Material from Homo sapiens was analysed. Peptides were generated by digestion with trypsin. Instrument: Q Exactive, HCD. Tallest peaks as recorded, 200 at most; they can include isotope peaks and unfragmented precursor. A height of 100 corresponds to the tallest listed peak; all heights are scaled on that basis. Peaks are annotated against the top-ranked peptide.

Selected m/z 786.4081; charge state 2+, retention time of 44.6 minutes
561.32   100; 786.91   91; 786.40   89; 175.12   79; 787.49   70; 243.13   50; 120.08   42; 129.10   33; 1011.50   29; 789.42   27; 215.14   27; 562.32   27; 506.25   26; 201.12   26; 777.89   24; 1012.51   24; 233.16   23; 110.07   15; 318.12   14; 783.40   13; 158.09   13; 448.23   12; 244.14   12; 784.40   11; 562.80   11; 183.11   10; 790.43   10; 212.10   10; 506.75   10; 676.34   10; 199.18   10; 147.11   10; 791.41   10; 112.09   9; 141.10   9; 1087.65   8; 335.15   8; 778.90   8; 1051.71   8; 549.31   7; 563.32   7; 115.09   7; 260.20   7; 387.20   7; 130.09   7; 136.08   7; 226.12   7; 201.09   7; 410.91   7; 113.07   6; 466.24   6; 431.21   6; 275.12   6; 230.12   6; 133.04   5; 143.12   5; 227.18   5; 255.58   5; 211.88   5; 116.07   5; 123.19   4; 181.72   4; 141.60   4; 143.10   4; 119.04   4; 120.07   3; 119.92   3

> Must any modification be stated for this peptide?
Yes. The peptide carries the following: carbamidomethylation on C11.

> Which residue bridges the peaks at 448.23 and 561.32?
Observed difference: 113.09. Matching residue: leucine or isoleucine (L/I). Residue mass: 113.08.

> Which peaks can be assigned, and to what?
175.12	y1 +R
335.15	y2 +C[Carbamidomethyl]
448.23	y3 +I
561.32	y4 +L
676.34	y5 +D
789.42	y6 +L
783.40	b6
1011.50	b8 +LD
506.25	b8^2+
562.80	b9^2+ +L
158.09	y1-NH3
318.12	y2-NH3
431.21	y3-NH3
233.16	a2
777.89	precursor-NH3^2+
786.40	precursor^2+
199.18	internal LI-CO
227.18	internal LI
387.20	internal LIC[Carbamidomethyl]
110.07	Imm-H
112.09	Imm-R-NH3
120.08	Imm-F
133.04	Imm-C(cam)
506.75	b8^2+ isotope
562.32	y4 isotope
563.32	y4 2nd isotope
784.40	b6 isotope
786.91	precursor^2+ isotope
790.43	y6 isotope
1012.51	b8 isotope

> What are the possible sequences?
FLNRHDLDLIC[Carbamidomethyl]R (secure)